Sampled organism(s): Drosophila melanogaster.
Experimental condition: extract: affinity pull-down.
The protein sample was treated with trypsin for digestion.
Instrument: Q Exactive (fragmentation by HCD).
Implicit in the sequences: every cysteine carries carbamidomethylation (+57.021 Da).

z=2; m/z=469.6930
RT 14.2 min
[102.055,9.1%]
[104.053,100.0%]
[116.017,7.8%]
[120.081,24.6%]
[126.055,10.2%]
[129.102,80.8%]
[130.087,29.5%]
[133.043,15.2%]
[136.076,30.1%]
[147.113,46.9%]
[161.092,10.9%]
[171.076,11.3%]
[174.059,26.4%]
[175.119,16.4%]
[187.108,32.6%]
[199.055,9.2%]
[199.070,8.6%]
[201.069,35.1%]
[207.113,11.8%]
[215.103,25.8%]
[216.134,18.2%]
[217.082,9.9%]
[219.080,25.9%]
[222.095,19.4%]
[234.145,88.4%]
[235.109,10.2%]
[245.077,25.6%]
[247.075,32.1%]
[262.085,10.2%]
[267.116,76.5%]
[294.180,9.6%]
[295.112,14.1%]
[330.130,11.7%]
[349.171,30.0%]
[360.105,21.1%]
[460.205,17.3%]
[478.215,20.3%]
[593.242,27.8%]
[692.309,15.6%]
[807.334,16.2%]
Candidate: MDVDEDSK
Posterior probability: 0.99
Modified residues: none; Elemental formula: C36H59N9O18S; Error: +1.7 ppm; Intensity explained: 66%; Bond coverage: 7 of 7; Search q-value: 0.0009; Neutral mass: 937.371 Da; Order taken from the database: none
Matched peaks: 102.055 -> imm E | 104.053 -> imm M | 129.102 -> y1-H2O | 130.087 -> y1-NH3 | 147.113 -> y1 | 187.108 -> DV-CO internal | 215.103 -> DV internal | 216.134 -> y2-H2O | 217.082 -> DE-CO internal | 219.080 -> a2 | 234.145 -> y2 | 245.077 -> DE internal | 247.075 -> b2 | 330.130 -> DVD internal | 349.171 -> y3 | 360.105 -> DED internal | 460.205 -> y4-H2O | 478.215 -> y4 | 593.242 -> y5 | 692.309 -> y6 | 807.334 -> y7